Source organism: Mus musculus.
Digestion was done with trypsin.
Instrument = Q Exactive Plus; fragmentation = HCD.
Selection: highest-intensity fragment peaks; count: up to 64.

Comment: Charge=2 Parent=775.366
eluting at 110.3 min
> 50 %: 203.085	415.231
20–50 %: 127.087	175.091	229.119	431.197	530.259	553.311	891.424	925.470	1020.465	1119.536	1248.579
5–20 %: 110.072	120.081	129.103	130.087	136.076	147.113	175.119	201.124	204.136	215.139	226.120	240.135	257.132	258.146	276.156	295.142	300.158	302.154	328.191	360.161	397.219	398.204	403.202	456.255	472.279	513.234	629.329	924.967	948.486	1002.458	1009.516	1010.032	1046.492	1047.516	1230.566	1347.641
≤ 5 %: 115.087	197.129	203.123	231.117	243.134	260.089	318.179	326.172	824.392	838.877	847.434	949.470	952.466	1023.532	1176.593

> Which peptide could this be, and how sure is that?
AMVEVEDFVDPNGK
ID confidence: 99%
Alternative assignments: none found

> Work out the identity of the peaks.
| m/z | ion |
|---|---|
| 415.231 | y4 |
| 203.085 | b2 |
| 229.119 | int(VE) |
| 175.091 | a2 |
| 1020.465 | b9 |
| 1119.536 | y10 |
| 431.197 | b4 |
| 1248.579 | y11 |
| 891.424 | y8 |
| 302.154 | b3 |
| 201.124 | int(VE-CO) |
| 129.103 | y1-H2O |
| 147.113 | y1 |
| 120.081 | F immonium |
| 629.329 | y6 |
| 1347.641 | y12 |
| 398.204 | y4-NH3 |
| 130.087 | y1-NH3 |
| 397.219 | y4-H2O |
| 328.191 | int(VEV) |
| 1230.566 | y11-H2O |
| 513.234 | y5-NH3 |
| 403.202 | a4 |
| 204.136 | y2 |
| 360.161 | int(MVE) |
| 1002.458 | b9-H2O |
| 231.117 | int(MV) |
| 203.123 | int(MV-CO) |
| 318.179 | y3 |

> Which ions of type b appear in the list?
b2, b3, b4 and b9.

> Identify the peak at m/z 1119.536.
The peak at m/z 1119.536 is assigned to y10, which represents the last 10 residues (VEDFVDPNGK), charge 1+.